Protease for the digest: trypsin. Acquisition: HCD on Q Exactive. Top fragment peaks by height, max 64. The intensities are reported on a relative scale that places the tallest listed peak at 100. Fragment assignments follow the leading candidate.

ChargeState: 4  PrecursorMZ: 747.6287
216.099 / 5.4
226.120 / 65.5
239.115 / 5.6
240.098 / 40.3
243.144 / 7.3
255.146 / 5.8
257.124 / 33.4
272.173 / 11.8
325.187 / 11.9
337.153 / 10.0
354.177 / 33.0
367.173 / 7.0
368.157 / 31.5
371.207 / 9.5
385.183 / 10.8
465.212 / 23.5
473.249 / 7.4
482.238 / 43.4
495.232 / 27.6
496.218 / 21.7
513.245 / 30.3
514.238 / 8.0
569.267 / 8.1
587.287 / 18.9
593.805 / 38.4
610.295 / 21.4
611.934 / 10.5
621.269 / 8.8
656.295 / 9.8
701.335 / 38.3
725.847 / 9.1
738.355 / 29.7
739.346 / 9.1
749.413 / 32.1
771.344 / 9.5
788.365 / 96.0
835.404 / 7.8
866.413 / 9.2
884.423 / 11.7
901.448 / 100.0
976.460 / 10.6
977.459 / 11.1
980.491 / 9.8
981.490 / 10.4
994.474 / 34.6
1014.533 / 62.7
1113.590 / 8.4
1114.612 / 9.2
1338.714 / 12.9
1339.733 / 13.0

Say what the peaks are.
216.099 = int(QS), 226.120 = int(QP), 239.115 = b2-H2O, 240.098 = b2-NH3, 255.146 = y2-NH3, 257.124 = b2, 272.173 = y2, 325.187 = int(PQV), 354.177 = int(QQP), 367.173 = b3-H2O, 368.157 = b3-NH3, 385.183 = b3, 473.249 = y4, 482.238 = int(QQQP), 495.232 = b4-H2O, 496.218 = b4-NH3, 513.245 = b4, 569.267 = int(PQQQS), 587.287 = y5, 610.295 = b5, 701.335 = y6, 738.355 = b6, 771.344 = y7-NH3, 788.365 = y7, 866.413 = b7, 884.423 = y8-NH3, 901.448 = y8, 976.460 = b8-H2O, 977.459 = b8-H2O isotope, 994.474 = b8, 1014.533 = y9, 1113.590 = y10, 1338.714 = y12

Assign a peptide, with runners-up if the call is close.
QQQQPQQQPQQQSSPQVIISNNNSPR
ID confidence: very high, 99%